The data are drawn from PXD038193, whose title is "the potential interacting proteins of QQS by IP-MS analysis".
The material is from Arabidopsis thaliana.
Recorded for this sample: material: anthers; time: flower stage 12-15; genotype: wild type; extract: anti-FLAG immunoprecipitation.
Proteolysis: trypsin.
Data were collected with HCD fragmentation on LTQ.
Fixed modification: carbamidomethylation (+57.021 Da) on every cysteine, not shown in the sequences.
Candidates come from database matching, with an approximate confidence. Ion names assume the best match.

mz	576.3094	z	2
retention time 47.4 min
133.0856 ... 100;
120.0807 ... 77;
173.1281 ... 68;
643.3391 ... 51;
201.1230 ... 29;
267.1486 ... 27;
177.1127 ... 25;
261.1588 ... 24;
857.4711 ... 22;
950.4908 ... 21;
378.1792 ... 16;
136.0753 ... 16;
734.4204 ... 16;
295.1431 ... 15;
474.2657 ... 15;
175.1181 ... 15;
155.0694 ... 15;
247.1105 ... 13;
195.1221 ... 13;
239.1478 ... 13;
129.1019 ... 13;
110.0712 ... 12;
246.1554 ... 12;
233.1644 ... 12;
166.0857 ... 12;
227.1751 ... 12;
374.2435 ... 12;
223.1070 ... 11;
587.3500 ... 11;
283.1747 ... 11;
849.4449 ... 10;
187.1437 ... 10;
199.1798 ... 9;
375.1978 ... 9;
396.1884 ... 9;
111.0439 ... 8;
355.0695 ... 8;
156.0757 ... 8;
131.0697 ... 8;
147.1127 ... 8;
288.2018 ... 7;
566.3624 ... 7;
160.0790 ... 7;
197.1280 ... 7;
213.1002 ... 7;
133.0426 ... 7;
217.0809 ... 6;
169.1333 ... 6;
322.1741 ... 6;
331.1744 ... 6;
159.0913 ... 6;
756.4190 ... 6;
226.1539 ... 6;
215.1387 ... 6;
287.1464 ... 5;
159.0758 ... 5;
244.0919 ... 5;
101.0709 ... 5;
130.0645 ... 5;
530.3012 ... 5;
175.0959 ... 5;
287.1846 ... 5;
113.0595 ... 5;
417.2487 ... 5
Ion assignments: 120.0807 is immonium F; 175.1181 is y1; 267.1486 is a2; 288.2018 is y2; 295.1431 is b2; 322.1741 is y5 2+; 378.1792 is b3-H2O; 396.1884 is b3; 417.2487 is y3; 643.3391 is y5; 756.4190 is y6; 857.4711 is y7
Possible peptides:
  FFTIPEELR 99%
Modifications: none; Calculated monoisotopic mass: 1150.6023 Da; Intensity explained: 27%; Bond coverage: 6 of 8; Precursor neutral mass: 1150.604 Da; Residues the ladder does not order: P5-E6